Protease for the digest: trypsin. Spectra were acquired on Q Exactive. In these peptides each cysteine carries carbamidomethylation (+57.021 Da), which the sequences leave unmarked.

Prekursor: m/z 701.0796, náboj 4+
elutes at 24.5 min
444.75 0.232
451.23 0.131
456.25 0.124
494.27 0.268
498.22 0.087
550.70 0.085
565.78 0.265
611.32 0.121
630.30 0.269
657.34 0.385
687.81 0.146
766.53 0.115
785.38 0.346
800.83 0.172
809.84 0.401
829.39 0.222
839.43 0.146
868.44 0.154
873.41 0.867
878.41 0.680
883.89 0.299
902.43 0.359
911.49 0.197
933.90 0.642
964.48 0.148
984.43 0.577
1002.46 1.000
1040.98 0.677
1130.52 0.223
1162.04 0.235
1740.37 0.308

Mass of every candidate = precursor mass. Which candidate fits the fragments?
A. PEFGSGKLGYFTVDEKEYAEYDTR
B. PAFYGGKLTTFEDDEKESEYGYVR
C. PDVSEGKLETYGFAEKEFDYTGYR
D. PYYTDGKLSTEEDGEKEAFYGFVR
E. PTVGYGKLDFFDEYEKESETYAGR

Chosen: B (PAFYGGKLTTFEDDEKESEYGYVR).

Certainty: confident, 99%
Ion assignments:
494.27: y(4)
657.34: y(5)
873.41: y(7)
1002.46: y(8)
565.78: y(9)^2
630.30: y(10)^2
687.81: y(11)^2
809.84: y(13)^2
933.90: y(15)^2
984.43: y(16)^2
1040.98: y(17)^2
1162.04: y(20)^2
829.39: y(21)^3
878.41: y(22)^3
800.83: y(13)-18^2